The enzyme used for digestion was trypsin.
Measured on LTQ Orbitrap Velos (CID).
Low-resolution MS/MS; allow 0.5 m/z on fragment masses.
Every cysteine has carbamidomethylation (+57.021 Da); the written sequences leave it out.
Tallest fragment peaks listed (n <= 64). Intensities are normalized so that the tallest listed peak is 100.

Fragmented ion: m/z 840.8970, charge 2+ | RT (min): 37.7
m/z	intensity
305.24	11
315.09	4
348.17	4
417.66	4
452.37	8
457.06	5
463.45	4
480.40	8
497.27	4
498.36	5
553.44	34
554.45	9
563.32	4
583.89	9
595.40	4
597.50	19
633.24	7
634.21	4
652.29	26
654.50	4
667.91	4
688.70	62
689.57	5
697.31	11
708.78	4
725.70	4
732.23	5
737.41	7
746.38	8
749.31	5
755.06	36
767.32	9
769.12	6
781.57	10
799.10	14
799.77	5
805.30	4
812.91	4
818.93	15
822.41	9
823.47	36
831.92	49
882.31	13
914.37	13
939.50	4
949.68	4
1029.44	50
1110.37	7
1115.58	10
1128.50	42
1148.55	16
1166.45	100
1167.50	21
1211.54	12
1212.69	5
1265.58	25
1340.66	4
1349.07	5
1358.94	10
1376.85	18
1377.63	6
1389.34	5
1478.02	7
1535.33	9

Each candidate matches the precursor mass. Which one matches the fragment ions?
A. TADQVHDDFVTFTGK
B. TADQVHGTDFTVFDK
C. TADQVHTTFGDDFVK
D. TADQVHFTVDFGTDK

Choice A (TADQVHDDFVTFTGK). Matches (b and y ions) = 19 for A, 9 for B, 8 for C and 11 for D.

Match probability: 99%
Peak assignments: 305.24 (y3), 452.37 (y4), 497.27 (b5-H2O), 553.44 (y5), 554.45 (y5 M+1), 583.89 (y10^2), 633.24 (y11^2), 652.29 (b6 or y6), 688.70 (b12^2), 697.31 (y12^2), 749.31 (b7-H2O), 755.06 (y13^2), 767.32 (b7), 831.92 (precursor-H2O^2), 882.31 (b8), 914.37 (y8), 1029.44 (y9), 1110.37 (b10-H2O), 1128.50 (b10), 1148.55 (y10-H2O), 1166.45 (y10), 1167.50 (y10 M+1), 1211.54 (b11-H2O), 1212.69 (b11-H2O M+1), 1265.58 (y11)